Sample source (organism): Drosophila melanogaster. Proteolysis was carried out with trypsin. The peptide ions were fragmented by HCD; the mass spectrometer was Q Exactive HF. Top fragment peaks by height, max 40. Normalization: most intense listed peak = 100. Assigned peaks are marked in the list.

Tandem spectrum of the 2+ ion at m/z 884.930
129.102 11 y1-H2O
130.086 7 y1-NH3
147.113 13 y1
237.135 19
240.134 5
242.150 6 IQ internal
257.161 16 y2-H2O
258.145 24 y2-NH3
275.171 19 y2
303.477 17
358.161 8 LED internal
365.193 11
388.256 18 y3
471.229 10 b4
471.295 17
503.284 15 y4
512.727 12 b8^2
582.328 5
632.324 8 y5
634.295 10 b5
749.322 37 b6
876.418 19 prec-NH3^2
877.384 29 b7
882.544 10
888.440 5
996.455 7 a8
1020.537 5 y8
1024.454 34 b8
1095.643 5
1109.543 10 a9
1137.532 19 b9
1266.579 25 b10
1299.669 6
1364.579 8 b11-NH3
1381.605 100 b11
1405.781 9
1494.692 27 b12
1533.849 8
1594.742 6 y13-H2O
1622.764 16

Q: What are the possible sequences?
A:
1. RNAEYDQFLEDIQK (secure, 99%)

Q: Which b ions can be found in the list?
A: b4, b5, b6, b7, b8, b9, b10, b11 and b12.

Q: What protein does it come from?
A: Cofilin/actin-depolymerizing factor homolog (tsr, P45594), residues 45 to 58.